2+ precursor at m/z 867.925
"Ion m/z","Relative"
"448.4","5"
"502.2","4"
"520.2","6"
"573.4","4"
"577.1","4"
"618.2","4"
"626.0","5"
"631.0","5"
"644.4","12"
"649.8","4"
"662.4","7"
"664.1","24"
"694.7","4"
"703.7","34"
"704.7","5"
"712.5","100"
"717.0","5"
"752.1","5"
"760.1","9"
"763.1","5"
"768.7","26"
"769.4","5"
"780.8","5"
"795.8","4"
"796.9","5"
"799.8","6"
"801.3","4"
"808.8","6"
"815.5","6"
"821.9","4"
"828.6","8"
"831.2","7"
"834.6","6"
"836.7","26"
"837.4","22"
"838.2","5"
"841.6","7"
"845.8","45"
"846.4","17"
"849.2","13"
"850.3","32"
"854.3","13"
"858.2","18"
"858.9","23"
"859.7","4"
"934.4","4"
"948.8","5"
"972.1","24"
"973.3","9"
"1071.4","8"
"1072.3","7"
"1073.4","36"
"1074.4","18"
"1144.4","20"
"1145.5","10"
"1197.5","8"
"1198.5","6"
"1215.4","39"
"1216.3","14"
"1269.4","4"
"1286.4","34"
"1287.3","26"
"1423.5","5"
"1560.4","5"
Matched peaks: y13²⁺ (712.5) | y11 (1215.4) | y9 (1073.4) | y12 (1286.4) | y14²⁺ (768.7) | y8 (972.1) | y5 (664.1) | parent-H2O²⁺ (858.9) | y10 (1144.4) | y9+i (1074.4) | y7 (858.2) | y11+i (1216.3) | b13²⁺ or b7-H2O (644.4) | y10+i (1145.5) | y8+i (973.3) | b11 (1071.4) | y11-H2O (1197.5) | b7 (662.4) | b11+i (1072.3) | b5 (520.2) | b8 (763.1) | b15 (1560.4) | y13 (1423.5) | y4 (577.1) | b5-H2O (502.2) | b10 (934.4) | y6 (801.3)
Peptide: TPIHAAATNGHSEC[+57.0215]LR
Confidence: near certain, 99%
Molecular formula: C71H115N25O24S; Backbone bonds with an ion: 12 of 15; Protein: Serine/threonine-protein phosphatase 6 regulatory ankyrin repeat subunit A (Ankrd28, Q505D1); Location: 619-634; Protein's organism: Mus musculus; Measured neutral mass: 1733.835 Da; Order not fixed by the main ion series: T1-P2, E13-L15

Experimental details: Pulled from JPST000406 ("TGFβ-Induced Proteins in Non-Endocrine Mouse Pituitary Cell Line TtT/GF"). The sample derives from Mus musculus. The sample: strain: TtT/GF; material: cultured cells; silac mix: vehicle (light) and SB431542 TGFβ receptor I inhibitor (heavy); fraction: fraction 15. The digestion used trypsin. Note that the instrument was LTQ Orbitrap. Fragment masses are of low resolution, good to about 0.5 m/z.